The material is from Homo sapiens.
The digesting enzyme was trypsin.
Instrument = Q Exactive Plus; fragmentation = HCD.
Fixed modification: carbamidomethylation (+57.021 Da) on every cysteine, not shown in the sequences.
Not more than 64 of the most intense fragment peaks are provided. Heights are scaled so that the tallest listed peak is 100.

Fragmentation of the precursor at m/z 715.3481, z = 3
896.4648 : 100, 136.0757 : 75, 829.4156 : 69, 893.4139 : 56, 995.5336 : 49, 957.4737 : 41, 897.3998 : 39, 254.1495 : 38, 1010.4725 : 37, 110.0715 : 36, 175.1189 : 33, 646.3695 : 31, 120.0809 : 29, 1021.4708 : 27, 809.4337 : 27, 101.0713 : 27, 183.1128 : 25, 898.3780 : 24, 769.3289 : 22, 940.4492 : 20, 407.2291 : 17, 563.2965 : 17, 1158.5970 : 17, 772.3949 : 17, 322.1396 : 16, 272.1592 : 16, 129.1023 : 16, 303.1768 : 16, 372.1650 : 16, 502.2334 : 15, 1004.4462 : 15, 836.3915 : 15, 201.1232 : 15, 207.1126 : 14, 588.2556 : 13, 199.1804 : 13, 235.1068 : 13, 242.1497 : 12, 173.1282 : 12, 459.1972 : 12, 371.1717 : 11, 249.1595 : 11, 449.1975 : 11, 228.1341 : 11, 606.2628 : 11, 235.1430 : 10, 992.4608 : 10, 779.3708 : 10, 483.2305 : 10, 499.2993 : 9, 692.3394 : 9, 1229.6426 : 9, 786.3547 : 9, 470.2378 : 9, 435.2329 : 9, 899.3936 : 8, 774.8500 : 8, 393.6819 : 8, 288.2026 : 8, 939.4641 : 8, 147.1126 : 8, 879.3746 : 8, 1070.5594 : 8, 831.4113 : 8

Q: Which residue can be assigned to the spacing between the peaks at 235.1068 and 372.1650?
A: They sit 137.0582 apart, and that matches histidine (H) (residue mass 137.0589).

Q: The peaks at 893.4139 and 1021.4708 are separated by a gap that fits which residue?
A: A difference of 128.0569 is observed; it matches glutamine (Q), residue mass 128.0586.

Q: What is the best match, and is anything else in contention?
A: {"SFHSFYQLLQGGSEQM[Oxidation]LR": "99%"}

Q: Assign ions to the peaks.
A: 175.1189 = y1+, 288.2026 = y2+, 435.2329 = y3+, 563.2965 = y4+, 692.3394 = y5+, 779.3708 = y6+, 836.3915 = y7+, 893.4139 = y8+, 1021.4708 = y9+, 235.1068 = b2+, 372.1650 = b3+, 459.1972 = b4+, 606.2628 = b5+, 769.3289 = b6+, 449.1975 = b7++, 1010.4725 = b8+, 499.2993 = y4-CH4SO+, 772.3949 = y7-CH4SO+, 829.4156 = y8-CH4SO+, 957.4737 = y9-CH4SO+, 1004.4462 = y9-NH3+, 502.2334 = y9-H2O++, 1070.5594 = y10-CH4SO+, 588.2556 = b5-H2O+, 879.3746 = b7-H2O+, 992.4608 = b8-H2O+, 207.1126 = a2+, 242.1497 = int QL, 101.0713 = imm. Q, 110.0715 = imm. H, 120.0809 = imm. F, 136.0757 = imm. Y
Probable second peptide in the scan: LSAYVSYGGLLMR (2+, m/z 715.38): 201.1232 = b2+, 272.1592 = b3+, 646.3695 = y6+, 809.4337 = y7+, 896.4648 = y8+, 995.5336 = y9+, 1158.5970 = y10+